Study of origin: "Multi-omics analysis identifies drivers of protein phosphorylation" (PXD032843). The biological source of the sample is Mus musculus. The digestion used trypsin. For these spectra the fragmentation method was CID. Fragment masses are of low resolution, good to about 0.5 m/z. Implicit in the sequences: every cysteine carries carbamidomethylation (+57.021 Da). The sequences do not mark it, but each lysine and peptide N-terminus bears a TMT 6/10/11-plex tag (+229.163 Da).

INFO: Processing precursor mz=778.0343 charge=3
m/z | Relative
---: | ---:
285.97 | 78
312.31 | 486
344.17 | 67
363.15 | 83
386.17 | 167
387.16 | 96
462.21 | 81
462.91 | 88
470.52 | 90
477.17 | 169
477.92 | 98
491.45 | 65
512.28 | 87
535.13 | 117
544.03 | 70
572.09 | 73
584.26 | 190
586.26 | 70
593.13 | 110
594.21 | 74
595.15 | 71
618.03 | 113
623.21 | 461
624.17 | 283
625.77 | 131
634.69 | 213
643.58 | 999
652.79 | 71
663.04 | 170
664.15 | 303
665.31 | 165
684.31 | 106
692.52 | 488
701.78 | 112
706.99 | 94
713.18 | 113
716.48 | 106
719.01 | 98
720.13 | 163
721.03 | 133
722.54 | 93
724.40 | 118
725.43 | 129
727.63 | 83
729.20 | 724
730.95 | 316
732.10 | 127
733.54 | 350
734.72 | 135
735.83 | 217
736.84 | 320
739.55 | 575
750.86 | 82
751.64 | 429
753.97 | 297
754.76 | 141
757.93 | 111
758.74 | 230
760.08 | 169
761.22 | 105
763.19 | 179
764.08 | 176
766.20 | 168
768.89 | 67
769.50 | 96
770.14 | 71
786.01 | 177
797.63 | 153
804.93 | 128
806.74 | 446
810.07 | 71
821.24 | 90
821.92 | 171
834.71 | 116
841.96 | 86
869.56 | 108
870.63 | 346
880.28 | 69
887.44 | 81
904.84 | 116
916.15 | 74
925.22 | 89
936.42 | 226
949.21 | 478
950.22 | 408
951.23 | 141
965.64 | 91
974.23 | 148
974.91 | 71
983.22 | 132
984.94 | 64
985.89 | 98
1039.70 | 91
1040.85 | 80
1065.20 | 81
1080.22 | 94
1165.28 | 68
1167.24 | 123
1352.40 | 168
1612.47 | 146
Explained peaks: 363.15 [y3] | 462.21 [y4] | 593.13 [y5] | 664.15 [y6] | 763.19 [y7] | 949.21 [y9] | 1165.28 [y11] | 757.93 [y14++] | 806.74 [y15++] | 925.22 [y17++] | 974.23 [y18++] | 386.17 [b1] | 1167.24 [b8] | 584.26 [b8++] | 634.69 [b9++] | 692.52 [b10++] | 834.71 [b13++] | 870.63 [b14++] | 916.15 [y17-H2O++] | 623.21 [b4-H3PO4] | 312.31 [b4-H3PO4++] | 470.52 [b7-H3PO4++] | 535.13 [b8-H3PO4++] | 586.26 [b9-H3PO4++] | 625.77 [b9-H2O++] | 643.58 [b10-H3PO4++] | 736.84 [b12-H3PO4++] | 786.01 [b13-H3PO4++] | 821.24 [b14-H3PO4++] | 665.31 [y6 iso1]
Putative IDs:
1. RPAS(+79.97)PYGETDGEVAMVTSR, 0.99
Modified residues: phosphorylation on S4
Formula: C92[13C]4H156N26[15N]O36PS
Error: +1.8 ppm
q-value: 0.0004
Protein match: Transcription factor SOX-5 (Sox5, P35710)
Location: 18-36
Precursor neutral mass: 2331.081 Da
Stretches of unproven order: A3-S4, Y6-E8, G11-E12, T17-R19